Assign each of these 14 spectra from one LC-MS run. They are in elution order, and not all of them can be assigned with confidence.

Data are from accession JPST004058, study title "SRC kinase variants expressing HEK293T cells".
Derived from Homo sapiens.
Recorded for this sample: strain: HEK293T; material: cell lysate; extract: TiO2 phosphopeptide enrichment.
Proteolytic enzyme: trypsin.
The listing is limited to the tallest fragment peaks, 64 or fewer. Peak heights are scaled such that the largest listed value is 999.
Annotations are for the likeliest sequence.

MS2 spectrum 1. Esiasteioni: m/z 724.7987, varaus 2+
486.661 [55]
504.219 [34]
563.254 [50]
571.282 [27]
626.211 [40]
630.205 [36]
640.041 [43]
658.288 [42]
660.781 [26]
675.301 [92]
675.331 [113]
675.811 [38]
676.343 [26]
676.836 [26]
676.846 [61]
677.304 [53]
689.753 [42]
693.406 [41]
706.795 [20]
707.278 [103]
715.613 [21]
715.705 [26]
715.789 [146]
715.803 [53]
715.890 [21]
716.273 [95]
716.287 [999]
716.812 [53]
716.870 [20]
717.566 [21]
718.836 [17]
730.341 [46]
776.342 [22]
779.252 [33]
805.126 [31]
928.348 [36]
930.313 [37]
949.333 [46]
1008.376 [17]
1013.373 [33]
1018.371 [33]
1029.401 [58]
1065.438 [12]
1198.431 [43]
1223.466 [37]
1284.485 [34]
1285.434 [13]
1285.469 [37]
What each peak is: 571.282 = y5+, 928.348 = y7+ +NY[+79.9663], 1029.401 = y8+ +T, 1223.466 = y10+ +GH, 504.219 = b5-NH3+, 1198.431 = b10-NH3+, 1284.485 = b11-H2O+, 1285.469 = b11-NH3+, 675.811 = parent-H3PO4++, 715.789 = parent-H2O++, 716.287 = parent-NH3++
Possible identities:
* QPGHTNY[+79.9663]SSYSK | 75%
* QPGHTNYSSY[+79.9663]SK | 5%
Observed mass: 1447.583 Da

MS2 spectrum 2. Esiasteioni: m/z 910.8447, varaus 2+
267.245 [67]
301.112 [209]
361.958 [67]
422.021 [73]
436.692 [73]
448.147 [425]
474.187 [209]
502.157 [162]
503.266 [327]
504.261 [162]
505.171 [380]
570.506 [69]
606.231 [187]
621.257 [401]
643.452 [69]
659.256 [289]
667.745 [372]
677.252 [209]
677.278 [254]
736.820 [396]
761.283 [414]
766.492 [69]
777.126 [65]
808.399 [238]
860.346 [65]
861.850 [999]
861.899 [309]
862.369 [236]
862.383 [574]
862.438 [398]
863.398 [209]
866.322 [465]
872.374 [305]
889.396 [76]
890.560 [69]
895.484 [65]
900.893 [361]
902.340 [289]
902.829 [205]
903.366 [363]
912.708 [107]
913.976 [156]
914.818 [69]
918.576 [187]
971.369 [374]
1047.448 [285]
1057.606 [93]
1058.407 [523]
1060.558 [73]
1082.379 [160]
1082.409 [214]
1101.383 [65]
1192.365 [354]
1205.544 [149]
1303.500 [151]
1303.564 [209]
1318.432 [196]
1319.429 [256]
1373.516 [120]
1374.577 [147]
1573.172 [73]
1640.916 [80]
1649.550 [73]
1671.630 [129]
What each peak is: 1373.516 = y14+, 448.147 = b4+, 677.252 = b7+ +ASA, 872.374 = y9-H3PO4+, 436.692 = y9-H3PO4++, 1671.630 = y17-H2O+, 502.157 = b5-NH3+, 659.256 = b7-H2O+, 861.850 = parent-H3PO4++, 902.340 = parent-NH3++, 301.112 = internal DNA
Possible identities:
* MSDNASASSGSDQGPS[+79.9663]SR | 25%
* MSDNASASSGSDQGPSS[+79.9663]R | 20%
* MSDNASASSGS[+79.9663]DQGPSSR | 5%
Observed mass: 1819.675 Da

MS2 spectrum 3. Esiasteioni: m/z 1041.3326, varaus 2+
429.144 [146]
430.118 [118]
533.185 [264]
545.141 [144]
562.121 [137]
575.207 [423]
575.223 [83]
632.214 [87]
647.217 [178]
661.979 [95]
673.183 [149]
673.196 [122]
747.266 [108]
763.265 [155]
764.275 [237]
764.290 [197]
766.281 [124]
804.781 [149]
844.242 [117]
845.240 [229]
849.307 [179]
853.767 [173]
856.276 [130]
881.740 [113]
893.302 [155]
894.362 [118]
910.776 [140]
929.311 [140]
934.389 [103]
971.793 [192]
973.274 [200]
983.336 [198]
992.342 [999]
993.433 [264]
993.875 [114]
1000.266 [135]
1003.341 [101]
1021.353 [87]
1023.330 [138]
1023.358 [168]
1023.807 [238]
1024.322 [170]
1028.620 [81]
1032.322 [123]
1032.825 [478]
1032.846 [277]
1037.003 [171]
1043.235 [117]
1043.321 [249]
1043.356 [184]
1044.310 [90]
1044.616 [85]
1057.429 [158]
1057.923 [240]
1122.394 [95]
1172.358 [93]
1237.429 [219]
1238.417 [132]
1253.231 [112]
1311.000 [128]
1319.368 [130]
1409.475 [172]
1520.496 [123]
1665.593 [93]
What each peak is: 533.185 = y3+ +DY[+79.9663]R, 763.265 = y5+ +TE, 1021.353 = y7+ +EE, 1122.394 = y8+ +T, 1237.429 = y9+ +D, 1409.475 = y11+ +GD, 910.776 = y14++ +DS[+79.9663]E, 673.183 = b5+, 845.240 = b7+ +GD, 1003.341 = y7-H2O+, 1520.496 = y12-H2O+, 844.242 = y13-H2O++, 575.207 = b5-H3PO4+, 747.266 = b7-H3PO4+, 1172.358 = b10-H2O+, 992.342 = parent-H3PO4++, 1032.322 = parent-H2O++, 1032.825 = parent-NH3++
Possible identities:
* FNDS[+79.9663]EGDDTEETEDY[+79.9663]R | 90%
Formula: C77H110N20O44P2 | Observed mass: 2080.651 Da

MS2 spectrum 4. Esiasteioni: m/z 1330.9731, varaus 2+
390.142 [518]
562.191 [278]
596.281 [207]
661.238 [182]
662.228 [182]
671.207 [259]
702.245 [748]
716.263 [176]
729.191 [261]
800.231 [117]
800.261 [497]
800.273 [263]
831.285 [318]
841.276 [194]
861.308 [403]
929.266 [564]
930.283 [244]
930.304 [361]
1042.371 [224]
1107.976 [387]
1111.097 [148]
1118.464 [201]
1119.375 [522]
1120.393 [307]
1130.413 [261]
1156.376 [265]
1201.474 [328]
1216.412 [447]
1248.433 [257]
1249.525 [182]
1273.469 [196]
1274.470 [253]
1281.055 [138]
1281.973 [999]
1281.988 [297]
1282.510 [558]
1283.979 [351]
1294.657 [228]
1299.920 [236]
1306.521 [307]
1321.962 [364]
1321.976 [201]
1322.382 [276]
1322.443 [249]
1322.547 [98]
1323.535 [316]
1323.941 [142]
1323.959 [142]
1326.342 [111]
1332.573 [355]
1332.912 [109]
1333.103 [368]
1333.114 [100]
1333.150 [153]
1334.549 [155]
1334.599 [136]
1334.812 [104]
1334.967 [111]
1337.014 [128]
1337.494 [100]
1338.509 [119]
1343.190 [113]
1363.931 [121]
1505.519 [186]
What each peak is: 390.142 = y2+ +Y[+79.9663]K, 562.191 = y4+ +GD, 729.191 = y5+ +S[+79.9663], 800.231 = y6+ +A, 929.266 = y7+ +E, 1042.371 = y8+ +L, 1156.376 = y9+ +N, 661.238 = b6+, 861.308 = b8+ +AE, 1119.375 = b10+ +EE, 1505.519 = b13+ +QEE, 702.245 = y6-H3PO4+, 831.285 = y7-H3PO4+, 1281.973 = parent-H3PO4++, 1321.962 = parent-H2O++, 1322.443 = parent-NH3++
Possible identities:
* TEGDEEAEEEQEENLEAS[+79.9663]GDY[+79.9663]K | 90%
Formula: C100H151N25O56P2 | Observed mass: 2659.932 Da

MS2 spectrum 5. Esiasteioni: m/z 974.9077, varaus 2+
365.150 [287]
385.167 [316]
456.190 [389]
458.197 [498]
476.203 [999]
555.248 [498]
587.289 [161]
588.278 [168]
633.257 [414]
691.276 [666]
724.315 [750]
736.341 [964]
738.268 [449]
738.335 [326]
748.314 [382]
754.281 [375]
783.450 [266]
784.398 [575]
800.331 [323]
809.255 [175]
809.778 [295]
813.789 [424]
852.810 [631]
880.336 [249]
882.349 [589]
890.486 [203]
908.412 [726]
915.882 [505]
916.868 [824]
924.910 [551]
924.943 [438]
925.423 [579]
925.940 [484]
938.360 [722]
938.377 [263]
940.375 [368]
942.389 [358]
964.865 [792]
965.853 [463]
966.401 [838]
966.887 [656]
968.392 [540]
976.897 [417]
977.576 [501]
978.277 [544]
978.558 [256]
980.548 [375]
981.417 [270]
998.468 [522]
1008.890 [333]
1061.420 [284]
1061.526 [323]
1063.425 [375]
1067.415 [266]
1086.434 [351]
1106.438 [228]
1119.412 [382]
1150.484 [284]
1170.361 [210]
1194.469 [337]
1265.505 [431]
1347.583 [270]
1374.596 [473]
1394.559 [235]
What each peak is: 880.336 = y6+, 1150.484 = y9+ +AQA, 1265.505 = y10+ +D, 633.257 = y10++, 1394.559 = y11+ +E, 456.190 = b5+, 555.248 = b6+ +V, 1061.420 = y8-H2O+, 966.401 = parent-NH3++
Possible identities:
* SGHSSVEDAQATM[+15.9949]ELY[+79.9663]K | 90%
Formula: C77H122N21O34PS | Observed mass: 1947.801 Da

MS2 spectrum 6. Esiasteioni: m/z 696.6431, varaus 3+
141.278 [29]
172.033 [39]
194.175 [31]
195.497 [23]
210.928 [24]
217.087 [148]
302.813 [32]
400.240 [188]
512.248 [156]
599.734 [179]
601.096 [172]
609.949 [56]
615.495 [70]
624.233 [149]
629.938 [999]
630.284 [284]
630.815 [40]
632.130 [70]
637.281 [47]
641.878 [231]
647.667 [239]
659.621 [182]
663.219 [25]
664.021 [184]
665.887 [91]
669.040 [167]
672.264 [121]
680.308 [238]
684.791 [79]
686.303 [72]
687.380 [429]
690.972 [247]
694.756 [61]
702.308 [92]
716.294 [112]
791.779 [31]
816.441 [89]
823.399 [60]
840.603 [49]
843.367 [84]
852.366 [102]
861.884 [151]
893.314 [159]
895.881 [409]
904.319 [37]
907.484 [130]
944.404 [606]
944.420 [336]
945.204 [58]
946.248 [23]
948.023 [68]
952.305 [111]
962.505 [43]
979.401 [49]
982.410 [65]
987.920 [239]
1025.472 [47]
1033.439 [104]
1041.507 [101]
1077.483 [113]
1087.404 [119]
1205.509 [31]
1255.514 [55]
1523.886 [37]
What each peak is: 852.366 = y14++, 895.881 = y15++ +S, 944.404 = y16++ +P, 629.938 = y16+++, 987.920 = y17++ +S, 512.248 = y4-NH3+, 982.410 = y7-H2O+, 843.367 = y14-H2O++, 979.401 = y17-NH3++, 690.972 = parent-NH3+++
Possible identities:
* LSPSTSGPHSHDY[+79.9663]LPQER | 60%
Observed mass: 2086.907 Da

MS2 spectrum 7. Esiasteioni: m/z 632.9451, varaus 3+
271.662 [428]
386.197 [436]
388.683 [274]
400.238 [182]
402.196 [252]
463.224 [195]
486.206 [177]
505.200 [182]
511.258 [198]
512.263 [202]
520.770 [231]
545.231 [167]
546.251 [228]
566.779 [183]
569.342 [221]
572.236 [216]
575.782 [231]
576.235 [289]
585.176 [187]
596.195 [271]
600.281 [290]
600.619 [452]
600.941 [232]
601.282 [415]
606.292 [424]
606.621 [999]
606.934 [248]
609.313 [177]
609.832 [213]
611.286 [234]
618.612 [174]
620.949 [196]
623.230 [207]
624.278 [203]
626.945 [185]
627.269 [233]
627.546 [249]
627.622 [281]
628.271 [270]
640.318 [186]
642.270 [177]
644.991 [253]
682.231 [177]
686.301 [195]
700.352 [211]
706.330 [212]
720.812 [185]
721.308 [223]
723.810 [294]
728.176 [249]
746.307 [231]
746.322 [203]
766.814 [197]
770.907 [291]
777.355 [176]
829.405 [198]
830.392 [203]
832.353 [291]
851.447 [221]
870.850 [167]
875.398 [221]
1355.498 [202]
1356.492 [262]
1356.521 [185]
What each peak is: 271.662 = y4++, 386.197 = y6++ +ND, 628.271 = y9++ +LQY[+79.9663], 870.850 = y12++ +EY[+79.9663]L, 642.270 = b4+, 1355.498 = b9+, 640.318 = y5-NH3+, 600.281 = parent-H3PO4+++, 626.945 = parent-H2O+++, 627.269 = parent-NH3+++, 600.619 = parent-H3PO4+++ iso1, 1356.492 = b9+ iso1
Possible identities:
* REY[+79.9663]LLQY[+79.9663]NDPNRR | 90%
Formula: C75H119N25O29P2 | Observed mass: 1895.813 Da

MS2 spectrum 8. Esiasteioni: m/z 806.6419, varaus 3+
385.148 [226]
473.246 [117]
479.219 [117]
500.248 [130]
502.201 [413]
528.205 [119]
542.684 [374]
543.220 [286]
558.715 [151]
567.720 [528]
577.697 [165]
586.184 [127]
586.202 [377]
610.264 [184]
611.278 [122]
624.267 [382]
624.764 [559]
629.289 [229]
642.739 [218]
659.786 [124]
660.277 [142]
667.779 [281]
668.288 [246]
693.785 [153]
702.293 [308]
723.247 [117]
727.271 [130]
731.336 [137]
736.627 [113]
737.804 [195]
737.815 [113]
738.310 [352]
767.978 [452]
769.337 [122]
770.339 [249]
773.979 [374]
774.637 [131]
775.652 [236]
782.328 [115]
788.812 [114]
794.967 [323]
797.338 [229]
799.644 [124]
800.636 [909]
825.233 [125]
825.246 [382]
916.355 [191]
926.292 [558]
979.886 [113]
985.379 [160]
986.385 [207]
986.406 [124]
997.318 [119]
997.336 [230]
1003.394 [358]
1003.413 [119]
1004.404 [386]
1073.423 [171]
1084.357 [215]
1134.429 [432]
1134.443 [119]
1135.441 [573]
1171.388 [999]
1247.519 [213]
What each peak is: 385.148 = y3+ +S[+79.9663]AK, 543.220 = y5+ +TG, 825.246 = y7+ +S[+79.9663]D, 926.292 = y8+ +T, 997.336 = y9+ +A, 1084.357 = y10+ +S, 542.684 = y10++, 1171.388 = y11+ +S, 586.202 = y11++, 642.739 = y12++ +I, 500.248 = b4+, 629.289 = b5+ +E, 916.355 = b8+ +DGD, 1003.394 = b9+ +S, 502.201 = b9++, 1134.443 = b10+ +M, 567.720 = b10++, 1247.519 = b11+ +I, 624.267 = b11++, 667.779 = b12++ +S, 797.338 = b15++ +SAT, 727.271 = y7-H3PO4+, 1073.423 = y11-H3PO4+, 577.697 = y11-NH3++, 611.278 = b5-H2O+, 985.379 = b9-H2O+, 986.385 = b9-NH3+, 558.715 = b10-H2O++, 702.293 = b13-H2O++, 737.804 = b14-H2O++, 738.310 = b14-NH3++, 788.812 = b15-NH3++, 979.886 = b18-H2O++, 773.979 = parent-H3PO4+++, 800.636 = parent-H2O+++, 624.764 = b11++ iso1, 1004.404 = b9+ iso1
Possible identities:
* RDDIEDGDSMISSATS[+79.9663]DTGS[+79.9663]AK | 50%
* RDDIEDGDSMISSATSDT[+79.9663]GS[+79.9663]AK | 30%
* RDDIEDGDSMISSATS[+79.9663]DT[+79.9663]GSAK | 20%
Observed mass: 2416.904 Da

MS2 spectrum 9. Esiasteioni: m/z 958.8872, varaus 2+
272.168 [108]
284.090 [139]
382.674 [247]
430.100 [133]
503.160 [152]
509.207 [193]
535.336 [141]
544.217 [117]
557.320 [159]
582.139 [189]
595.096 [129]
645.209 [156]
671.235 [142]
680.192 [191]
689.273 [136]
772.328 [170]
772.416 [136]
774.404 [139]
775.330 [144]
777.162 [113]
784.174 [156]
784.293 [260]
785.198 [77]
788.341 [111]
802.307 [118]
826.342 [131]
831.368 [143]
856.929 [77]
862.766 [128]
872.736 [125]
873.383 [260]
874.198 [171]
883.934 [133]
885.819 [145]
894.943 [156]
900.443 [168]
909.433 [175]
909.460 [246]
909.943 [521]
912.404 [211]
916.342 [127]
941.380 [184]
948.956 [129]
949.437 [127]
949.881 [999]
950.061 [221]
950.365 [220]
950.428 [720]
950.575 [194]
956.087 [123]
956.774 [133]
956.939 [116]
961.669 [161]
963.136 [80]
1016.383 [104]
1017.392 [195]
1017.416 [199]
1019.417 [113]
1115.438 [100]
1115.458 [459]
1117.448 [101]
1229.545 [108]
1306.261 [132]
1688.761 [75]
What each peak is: 1016.383 = y7+, 1115.458 = y8+ +V, 772.328 = y12++, 802.307 = b7+, 885.819 = b14++, 784.293 = b7-H2O+, 949.881 = parent-H2O++, 950.365 = parent-NH3++
Possible identities:
* EEDGEEIVTY[+79.9663]DHLC[+57.0215]K | 85%
Formula: C77H118N19O34PS | Observed mass: 1915.760 Da

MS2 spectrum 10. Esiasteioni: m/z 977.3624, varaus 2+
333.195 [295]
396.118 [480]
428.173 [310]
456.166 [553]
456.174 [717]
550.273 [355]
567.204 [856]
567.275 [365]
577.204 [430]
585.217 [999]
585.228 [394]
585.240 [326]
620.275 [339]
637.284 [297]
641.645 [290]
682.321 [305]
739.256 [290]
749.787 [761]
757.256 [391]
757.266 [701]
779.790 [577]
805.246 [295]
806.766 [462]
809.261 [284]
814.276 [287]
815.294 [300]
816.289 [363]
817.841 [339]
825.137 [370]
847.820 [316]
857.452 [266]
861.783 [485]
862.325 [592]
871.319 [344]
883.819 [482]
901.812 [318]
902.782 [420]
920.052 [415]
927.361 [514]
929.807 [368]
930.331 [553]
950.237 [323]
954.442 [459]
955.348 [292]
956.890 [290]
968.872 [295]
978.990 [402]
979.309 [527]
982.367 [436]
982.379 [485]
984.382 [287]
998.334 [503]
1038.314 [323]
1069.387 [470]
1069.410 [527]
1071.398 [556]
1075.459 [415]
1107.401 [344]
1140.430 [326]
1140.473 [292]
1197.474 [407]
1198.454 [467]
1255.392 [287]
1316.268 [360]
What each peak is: 333.195 = y2+ +WK, 682.321 = y5+ +DAY, 982.367 = y7+ +GY[+79.9663], 1069.410 = y8+ +S, 1140.430 = y9+ +A, 1197.474 = y10+ +G, 749.787 = y13++ +EGD, 871.319 = y16++ +GGE, 456.174 = b5+, 585.217 = b6+ +E, 757.266 = b8+ +GD, 814.276 = b9+ +G, 550.273 = y4-NH3+, 862.325 = y16-H2O++, 567.204 = b6-H2O+, 739.256 = b8-H2O+, 1255.392 = b13-NH3+
Possible identities:
* [-17.0265]-QTGGEEGDGASGY[+79.9663]DAYWK | 95%
Formula: C81H109N20O35P | Observed mass: 1952.710 Da

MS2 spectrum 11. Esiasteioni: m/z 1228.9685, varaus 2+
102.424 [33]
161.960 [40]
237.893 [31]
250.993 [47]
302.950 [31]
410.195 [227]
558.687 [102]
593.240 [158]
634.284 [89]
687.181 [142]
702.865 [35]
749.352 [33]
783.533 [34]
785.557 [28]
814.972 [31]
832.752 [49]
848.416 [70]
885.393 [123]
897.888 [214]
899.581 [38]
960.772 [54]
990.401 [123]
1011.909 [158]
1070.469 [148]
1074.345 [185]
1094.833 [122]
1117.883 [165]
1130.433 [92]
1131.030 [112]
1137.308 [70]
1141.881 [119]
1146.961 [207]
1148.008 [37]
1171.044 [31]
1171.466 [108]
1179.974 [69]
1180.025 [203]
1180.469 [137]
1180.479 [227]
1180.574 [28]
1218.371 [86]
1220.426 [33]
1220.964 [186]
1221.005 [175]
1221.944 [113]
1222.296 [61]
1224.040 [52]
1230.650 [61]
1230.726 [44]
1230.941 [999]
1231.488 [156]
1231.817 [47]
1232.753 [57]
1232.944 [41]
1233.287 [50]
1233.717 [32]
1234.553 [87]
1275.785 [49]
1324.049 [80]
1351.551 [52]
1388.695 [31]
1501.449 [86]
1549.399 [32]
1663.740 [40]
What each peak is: 634.284 = y8+, 885.393 = y10+ +NH, 1351.551 = y14+, 1171.466 = b10-H3PO4+, 1179.974 = parent-H3PO4++, 1180.469 = parent-H3PO4++ iso1
Possible identities:
* S[+79.9663]MDSYLNQSYGMDNHSGGGGGSR | 40%
* SMDSY[+79.9663]LNQSYGMDNHSGGGGGSR | 10%
* SMDSYLNQS[+79.9663]YGMDNHSGGGGGSR | 5%
Observed mass: 2455.922 Da

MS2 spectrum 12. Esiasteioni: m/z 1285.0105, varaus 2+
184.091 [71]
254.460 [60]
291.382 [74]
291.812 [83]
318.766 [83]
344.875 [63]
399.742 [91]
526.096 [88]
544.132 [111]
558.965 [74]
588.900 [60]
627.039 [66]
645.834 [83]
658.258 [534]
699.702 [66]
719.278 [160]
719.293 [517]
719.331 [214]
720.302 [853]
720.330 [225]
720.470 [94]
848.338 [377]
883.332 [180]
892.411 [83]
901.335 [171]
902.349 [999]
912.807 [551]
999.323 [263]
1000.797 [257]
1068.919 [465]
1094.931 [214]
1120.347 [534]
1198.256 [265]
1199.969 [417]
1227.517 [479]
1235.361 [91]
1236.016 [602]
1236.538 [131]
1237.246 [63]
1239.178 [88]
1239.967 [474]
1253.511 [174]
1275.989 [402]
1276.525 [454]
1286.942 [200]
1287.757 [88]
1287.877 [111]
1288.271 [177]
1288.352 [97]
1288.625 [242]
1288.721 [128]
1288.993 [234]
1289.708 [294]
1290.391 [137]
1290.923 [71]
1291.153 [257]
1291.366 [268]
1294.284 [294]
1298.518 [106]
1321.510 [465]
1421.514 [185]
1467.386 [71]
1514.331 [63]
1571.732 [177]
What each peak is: 719.293 = y5+, 848.338 = y6+ +E, 658.258 = b6+, 999.323 = b9+ +S[+79.9663]SS, 1421.514 = b13+, 902.349 = y7-NH3+, 901.335 = b9-H3PO4+, 1236.016 = parent-H3PO4++, 1275.989 = parent-H2O++
Possible identities:
* TATC[+57.0215]HSS[+79.9663]SSPPIDAASAEPY[+79.9663]GFR | 20%
* TATC[+57.0215]HSSS[+79.9663]SPPIDAASAEPY[+79.9663]GFR | 15%
* TATC[+57.0215]HSSSS[+79.9663]PPIDAASAEPY[+79.9663]GFR | 15%
Observed mass: 2568.006 Da

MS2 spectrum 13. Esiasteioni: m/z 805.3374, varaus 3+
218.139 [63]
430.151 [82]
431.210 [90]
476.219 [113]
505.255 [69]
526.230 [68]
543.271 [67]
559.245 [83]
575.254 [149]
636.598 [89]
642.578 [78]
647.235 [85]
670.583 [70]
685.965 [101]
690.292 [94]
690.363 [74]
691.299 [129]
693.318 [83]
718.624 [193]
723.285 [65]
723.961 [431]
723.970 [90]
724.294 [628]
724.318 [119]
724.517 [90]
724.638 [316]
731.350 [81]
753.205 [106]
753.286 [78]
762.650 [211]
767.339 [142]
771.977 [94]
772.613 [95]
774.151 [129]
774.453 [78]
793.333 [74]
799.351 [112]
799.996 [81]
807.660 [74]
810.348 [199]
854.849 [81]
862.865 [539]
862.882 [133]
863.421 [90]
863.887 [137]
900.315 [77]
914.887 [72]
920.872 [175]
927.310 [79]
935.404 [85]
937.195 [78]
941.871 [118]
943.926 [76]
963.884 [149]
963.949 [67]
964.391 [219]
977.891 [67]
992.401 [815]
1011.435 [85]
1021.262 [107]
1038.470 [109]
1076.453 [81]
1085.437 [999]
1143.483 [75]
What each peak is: 526.230 = y4+, 862.865 = y14++, 963.884 = y16++ +SD, 992.401 = y17++ +G, 1085.437 = y18++ +W, 723.961 = y18+++, 431.210 = b3+ +MLW, 575.254 = b5+ +GS, 690.292 = b6+ +D, 914.887 = y16-H3PO4++, 1076.453 = y18-H2O++, 724.294 = y18+++ iso1, 964.391 = y16++ iso1
Possible identities:
* MLWGSDPY[+79.9663]PHAEPQQATT[+79.9663]PK | 55%
* MLWGSDPY[+79.9663]PHAEPQQAT[+79.9663]TPK | 30%
Observed mass: 2412.990 Da

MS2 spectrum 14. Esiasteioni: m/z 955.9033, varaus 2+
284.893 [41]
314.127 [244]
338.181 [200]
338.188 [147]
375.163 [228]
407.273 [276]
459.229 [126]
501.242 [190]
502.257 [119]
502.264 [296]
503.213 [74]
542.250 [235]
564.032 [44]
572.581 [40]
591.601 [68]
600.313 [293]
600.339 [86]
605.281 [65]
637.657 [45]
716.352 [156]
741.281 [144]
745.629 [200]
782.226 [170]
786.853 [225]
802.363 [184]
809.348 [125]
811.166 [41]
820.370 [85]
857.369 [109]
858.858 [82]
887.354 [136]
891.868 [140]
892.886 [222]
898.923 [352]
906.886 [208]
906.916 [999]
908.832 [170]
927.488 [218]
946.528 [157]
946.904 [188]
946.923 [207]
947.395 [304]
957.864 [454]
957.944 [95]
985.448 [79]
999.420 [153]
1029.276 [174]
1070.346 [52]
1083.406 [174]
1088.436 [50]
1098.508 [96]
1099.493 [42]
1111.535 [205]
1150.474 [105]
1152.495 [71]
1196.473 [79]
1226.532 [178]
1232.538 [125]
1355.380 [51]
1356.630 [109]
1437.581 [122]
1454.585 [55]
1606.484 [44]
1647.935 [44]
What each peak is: 338.181 = y2+ +YR, 501.242 = y3+ +Y, 600.313 = y4+ +V, 927.488 = y7+ +LVD, 891.868 = y14++, 1196.473 = b11+, 1111.535 = y9-H3PO4+, 999.420 = b10-H3PO4+, 1098.508 = b11-H3PO4+, 906.916 = parent-H3PO4++, 946.904 = parent-H2O++, 947.395 = parent-NH3++
Possible identities:
* AGLSEEDDS[+79.9663]LVDVYYR | 95%
Formula: C79H120N19O34P | Observed mass: 1909.792 Da